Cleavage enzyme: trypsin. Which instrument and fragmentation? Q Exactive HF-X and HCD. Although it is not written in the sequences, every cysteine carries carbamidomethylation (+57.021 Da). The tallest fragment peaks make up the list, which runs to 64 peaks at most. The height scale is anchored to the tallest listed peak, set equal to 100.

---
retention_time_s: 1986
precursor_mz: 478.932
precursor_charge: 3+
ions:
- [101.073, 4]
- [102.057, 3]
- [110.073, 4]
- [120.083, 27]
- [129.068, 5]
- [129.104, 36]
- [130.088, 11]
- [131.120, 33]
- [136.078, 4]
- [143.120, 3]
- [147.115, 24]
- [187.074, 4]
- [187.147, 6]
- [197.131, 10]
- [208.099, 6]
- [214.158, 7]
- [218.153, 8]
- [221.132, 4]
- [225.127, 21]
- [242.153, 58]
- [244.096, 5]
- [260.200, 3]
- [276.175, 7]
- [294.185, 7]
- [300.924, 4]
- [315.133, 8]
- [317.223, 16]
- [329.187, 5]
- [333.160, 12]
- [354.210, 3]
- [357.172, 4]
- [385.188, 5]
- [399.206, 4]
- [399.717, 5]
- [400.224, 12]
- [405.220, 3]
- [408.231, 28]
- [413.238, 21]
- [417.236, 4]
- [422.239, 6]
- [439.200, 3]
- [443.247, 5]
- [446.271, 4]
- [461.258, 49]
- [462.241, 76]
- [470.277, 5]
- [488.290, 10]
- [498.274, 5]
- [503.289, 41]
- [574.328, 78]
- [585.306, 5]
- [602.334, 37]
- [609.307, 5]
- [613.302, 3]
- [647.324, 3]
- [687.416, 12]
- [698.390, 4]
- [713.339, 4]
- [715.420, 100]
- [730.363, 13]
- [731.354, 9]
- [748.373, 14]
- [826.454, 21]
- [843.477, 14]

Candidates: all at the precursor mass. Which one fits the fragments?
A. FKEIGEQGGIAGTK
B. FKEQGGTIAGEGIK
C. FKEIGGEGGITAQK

Which one? B, FKEQGGTIAGEGIK.

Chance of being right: 99%
Assigned peaks: immonium Q 101.073, immonium E 102.057, immonium F 120.083, y1-H2O 129.104, y1-NH3 130.088, y1 147.115, internal-IAG 242.153, internal-GEG 244.096, y2 260.200, b2 276.175, internal-EQG 315.133, y3 317.223, internal-GGTI 329.187, b3 405.220, y10-NH3(2+) 443.247, y4 446.271, y5 503.289, y6 574.328, b6 647.324, y7 687.416, b7-H2O 730.363, b7 748.373